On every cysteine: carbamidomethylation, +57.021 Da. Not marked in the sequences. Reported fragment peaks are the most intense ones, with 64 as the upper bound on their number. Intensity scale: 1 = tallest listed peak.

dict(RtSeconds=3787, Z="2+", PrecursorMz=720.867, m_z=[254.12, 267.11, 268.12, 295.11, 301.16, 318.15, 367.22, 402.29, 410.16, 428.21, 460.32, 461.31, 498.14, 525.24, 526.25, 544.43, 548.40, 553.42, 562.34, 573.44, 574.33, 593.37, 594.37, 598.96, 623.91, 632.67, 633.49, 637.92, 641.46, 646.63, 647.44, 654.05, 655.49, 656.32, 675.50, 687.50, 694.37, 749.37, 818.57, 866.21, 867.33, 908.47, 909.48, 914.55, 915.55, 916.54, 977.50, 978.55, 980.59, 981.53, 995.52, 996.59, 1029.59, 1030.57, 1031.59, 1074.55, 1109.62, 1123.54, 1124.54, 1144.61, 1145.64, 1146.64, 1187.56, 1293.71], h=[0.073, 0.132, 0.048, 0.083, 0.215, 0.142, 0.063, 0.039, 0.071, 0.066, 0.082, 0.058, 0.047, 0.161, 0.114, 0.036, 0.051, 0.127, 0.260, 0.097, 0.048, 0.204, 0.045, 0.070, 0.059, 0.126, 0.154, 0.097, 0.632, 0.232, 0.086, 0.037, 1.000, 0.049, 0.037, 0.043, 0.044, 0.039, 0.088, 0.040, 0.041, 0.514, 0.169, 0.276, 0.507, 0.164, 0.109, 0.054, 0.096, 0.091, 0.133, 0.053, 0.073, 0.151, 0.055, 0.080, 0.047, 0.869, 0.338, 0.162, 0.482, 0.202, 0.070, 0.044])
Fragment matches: b4-H2O (410.16), b5 (525.24), y12-H2O++ (655.49), b8 (908.47), b8 M+1 (909.48), y8 (916.54), b9-H2O (977.50), b9 (995.52)
Assignment: LGPCPRNISDPSK [near certain]
PTMs: only the fixed ones
Calculated mass: 1439.7191 Da
Intensity explained: 24%
Bonds covered: 3 of 12
Protein match: A disintegrin and metalloproteinase with thrombospondin motifs 2 (ADAMTS2, O95450)
Protein positions: 1025-1037
Organism: Homo sapiens
Observed mass: 1439.719 Da
Order taken from the database: L1-P5, R6-I8, D10-K13

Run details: In terms of species, the sample is from Homo sapiens. Proteolytic enzyme: trypsin. Acquired on LTQ Orbitrap Velos with CID. Expect fragment mass errors of up to 0.5 m/z.